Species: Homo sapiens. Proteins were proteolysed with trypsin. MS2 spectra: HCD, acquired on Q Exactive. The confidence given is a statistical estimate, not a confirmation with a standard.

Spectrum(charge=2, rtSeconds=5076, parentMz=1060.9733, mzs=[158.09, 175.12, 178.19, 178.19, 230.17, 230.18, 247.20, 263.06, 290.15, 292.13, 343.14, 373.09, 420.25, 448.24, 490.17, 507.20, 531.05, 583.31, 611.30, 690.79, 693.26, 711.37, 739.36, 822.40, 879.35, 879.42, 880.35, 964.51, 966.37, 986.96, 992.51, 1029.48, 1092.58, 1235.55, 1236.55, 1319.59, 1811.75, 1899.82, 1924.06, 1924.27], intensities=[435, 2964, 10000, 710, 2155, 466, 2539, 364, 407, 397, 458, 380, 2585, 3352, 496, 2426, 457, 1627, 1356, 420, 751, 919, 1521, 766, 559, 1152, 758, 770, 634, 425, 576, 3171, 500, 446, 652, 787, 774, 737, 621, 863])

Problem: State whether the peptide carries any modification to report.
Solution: Yes; a TMT 6/10/11-plex tag on the N-terminus, dioxidation on W1, oxidation on M4 and carbamidomethylation on C13.

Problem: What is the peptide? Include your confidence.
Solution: [TMT6plex]-W[Dioxidation]YQM[Oxidation]GIVSWGEGC[Carbamidomethyl]DR
Confidence: 90%

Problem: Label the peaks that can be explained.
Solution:
y1-NH3: 158.09
y1: 175.12
tag ion: 230.17
y2: 290.15
a1: 420.25
b1: 448.24
y4-NH3: 490.17
y4: 507.20
a2: 583.31
b2: 611.30
y6: 693.26
a3: 711.37
b3: 739.36
b4-CH4SO: 822.40
y7: 879.35
b5-CH4SO: 879.42
y8: 966.37
b6-CH4SO: 992.51
y11: 1235.55
y11 M+1: 1236.55

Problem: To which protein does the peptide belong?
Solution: Prothrombin (F2, P00734), residues 582 to 596 (not unique: other genes encoding it, 1).